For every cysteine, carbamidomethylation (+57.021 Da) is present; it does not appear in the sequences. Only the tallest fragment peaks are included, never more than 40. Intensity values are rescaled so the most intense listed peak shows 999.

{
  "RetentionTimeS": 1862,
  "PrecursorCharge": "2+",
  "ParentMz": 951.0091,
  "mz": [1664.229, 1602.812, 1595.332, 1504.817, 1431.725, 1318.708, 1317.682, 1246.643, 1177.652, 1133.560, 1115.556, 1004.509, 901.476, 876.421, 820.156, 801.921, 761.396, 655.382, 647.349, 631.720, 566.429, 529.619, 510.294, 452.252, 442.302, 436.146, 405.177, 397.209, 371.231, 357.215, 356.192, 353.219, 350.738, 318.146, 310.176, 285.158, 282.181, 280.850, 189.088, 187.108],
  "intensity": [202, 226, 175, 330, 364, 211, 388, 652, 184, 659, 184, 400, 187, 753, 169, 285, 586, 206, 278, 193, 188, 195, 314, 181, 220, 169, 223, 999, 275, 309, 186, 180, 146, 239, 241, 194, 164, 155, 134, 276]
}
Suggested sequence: VSIGLNALEKN[+0.9840]NHISYK (75%); VSIGLNALEKNN[+0.9840]HISYK (25%)
Fragment annotation for the leading candidate: 187.108 b2, 282.181 b3-H2O, 285.158 int. GLN, 310.176 y2, 353.219 int. LEK-H2O, 356.192 int. GLNA, 357.215 b4, 371.231 int. LEK, 397.209 y3, 510.294 y4, 647.349 y5, 655.382 b7, 761.396 y6, 876.421 y7, 901.476 y16^2+, 1004.509 y8, 1115.556 y9-H2O, 1133.560 y9, 1246.643 y10, 1317.682 y11, 1431.725 y12, 1504.817 b14

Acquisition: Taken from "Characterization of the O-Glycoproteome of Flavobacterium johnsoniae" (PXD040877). Sampled organism(s): Flavobacterium johnsoniae UW101. Experimental condition: strain: UW101; extract: SDS-PAGE gel bands, trypsin digest. The proteins had been digested by trypsin. Spectra were acquired on Orbitrap Fusion Lumos.